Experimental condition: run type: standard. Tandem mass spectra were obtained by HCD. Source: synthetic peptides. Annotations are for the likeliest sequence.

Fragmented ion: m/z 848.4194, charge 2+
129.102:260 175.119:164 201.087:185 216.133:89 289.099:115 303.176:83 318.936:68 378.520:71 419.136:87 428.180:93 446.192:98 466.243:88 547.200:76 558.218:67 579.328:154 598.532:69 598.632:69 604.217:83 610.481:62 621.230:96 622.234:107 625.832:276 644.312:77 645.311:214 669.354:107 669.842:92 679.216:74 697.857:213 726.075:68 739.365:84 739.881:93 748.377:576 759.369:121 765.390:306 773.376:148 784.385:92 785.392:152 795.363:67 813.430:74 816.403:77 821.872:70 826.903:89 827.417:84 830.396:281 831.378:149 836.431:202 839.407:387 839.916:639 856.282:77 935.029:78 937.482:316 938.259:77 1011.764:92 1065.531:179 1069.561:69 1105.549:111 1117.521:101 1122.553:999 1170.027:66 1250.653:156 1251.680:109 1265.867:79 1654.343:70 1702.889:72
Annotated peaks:
175.119 y1 +R
303.176 y2 +Q
466.243 y3 +Y
579.328 y4 +L
765.390 y6 +GE
836.431 y7 +A
937.482 y8 +T
1065.531 y9 +Q
1122.553 y10 +G
1250.653 y11 +K
625.832 y11^2+
669.354 y12^2+ +S
697.857 y13^2+ +G
748.377 y14^2+ +T
201.087 b2 +AE
446.192 b5 +TGS
759.369 b8 +KGQ
1117.521 b12
1105.549 y10-NH3
739.365 y14-H2O^2+
428.180 b5-H2O
839.407 parent-H2O^2+
839.916 parent-NH3^2+
Proposed sequence: AETGSKGQTAGELYQR
Assignment confidence: 99%
Other possibilities: nothing close
PTMs: none; Monoisotopic mass: 1694.8224 Da; Precursor error: +1.1 ppm; Intensity explained: 58%; Backbone bonds with an ion: 13 of 15; Measured neutral mass: 1694.824 Da; Order not shown by the fragments: A1-E2, G11-E12